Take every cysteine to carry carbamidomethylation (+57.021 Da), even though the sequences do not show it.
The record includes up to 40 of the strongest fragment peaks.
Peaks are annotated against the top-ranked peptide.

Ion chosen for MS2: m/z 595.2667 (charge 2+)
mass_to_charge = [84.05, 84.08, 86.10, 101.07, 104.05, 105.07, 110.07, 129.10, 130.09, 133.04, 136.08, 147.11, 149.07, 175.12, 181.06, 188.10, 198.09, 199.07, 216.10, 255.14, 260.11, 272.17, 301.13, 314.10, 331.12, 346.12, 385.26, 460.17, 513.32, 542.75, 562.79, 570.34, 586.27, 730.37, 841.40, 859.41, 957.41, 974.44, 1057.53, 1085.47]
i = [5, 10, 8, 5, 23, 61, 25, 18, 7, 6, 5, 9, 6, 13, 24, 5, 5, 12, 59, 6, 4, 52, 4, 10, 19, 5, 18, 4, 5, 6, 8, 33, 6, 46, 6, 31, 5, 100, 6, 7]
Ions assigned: y8 974.44; b2 216.10; y2 272.17; y6 730.37; y5 570.34; y7 859.41; b3 331.12; y3 385.26; y1 175.12; b2-NH3 199.07; b3-NH3 314.10; imm. L/I 86.10; y9-NH3 1085.47; y9-H2O^2 542.75; y2-NH3 255.14; imm. C(cam) 133.04; y7-H2O 841.40; imm. Q 101.07; a2 188.10; b2-H2O 198.09; imm. E-H2O 84.05; y4 513.32; int. CGQ 346.12; y8-NH3 957.41; b4 460.17
Interpretation: SQDECGQLPR (secure)
Chemical formula: C46H76N16O19S
Monoisotopic mass: 1188.5193 Da
Precursor mass error: -0.4 ppm
Intensity explained: 68%
Backbone bonds with an ion: 8 of 9
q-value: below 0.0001
Measured neutral mass: 1188.519 Da

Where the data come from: The origin of the sample is Photorhabdus laumondii. Proteolytic enzyme: trypsin. Which instrument? Q Exactive.